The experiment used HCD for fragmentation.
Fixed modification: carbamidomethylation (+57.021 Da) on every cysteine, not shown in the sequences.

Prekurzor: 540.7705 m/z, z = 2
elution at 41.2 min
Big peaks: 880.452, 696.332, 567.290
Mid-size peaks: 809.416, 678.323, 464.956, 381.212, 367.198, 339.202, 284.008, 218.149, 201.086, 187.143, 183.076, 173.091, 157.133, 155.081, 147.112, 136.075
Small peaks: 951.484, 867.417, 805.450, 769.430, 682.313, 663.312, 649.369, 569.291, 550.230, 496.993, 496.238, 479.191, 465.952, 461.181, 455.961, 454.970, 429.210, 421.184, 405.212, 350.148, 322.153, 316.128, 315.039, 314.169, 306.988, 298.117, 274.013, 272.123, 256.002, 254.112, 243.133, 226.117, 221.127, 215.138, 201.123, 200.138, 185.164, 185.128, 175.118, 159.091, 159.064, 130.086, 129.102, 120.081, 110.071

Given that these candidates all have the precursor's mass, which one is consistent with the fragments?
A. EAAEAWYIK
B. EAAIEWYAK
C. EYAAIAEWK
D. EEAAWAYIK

EAAIEWYAK, candidate B.

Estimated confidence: 0.99
What each peak is:
* 147.112 = y(1) +K
* 218.149 = y(2) +A
* 381.212 = y(3) +Y
* 567.290 = y(4) +W
* 696.332 = y(5) +E
* 809.416 = y(6) +I
* 405.212 = y(6)^2+
* 880.452 = y(7) +A
* 951.484 = y(8) +A
* 201.086 = b(2) +EA
* 272.123 = b(3) +A
* 129.102 = y(1)-H2O
* 130.086 = y(1)-NH3
* 200.138 = y(2)-H2O
* 201.123 = y(2)-NH3
* 678.323 = y(5)-H2O
* 183.076 = b(2)-H2O
* 254.112 = b(3)-H2O
* 367.198 = b(4)-H2O
* 496.238 = b(5)-H2O
* 682.313 = b(6)-H2O
* 173.091 = a(2)
* 157.133 = internal AI-CO
* 185.128 = internal AI
* 215.138 = internal IE-CO
* 243.133 = internal IE
* 298.117 = internal EW-H2O
* 314.169 = internal AIE
* 316.128 = internal EW
* 322.153 = internal WY-CO
* 350.148 = internal WY
* 421.184 = internal WYA
* 429.210 = internal IEW
* 461.181 = internal EWY-H2O
* 479.191 = internal EWY
* 550.230 = internal EWYA
* 136.075 = immonium Y
* 159.091 = immonium W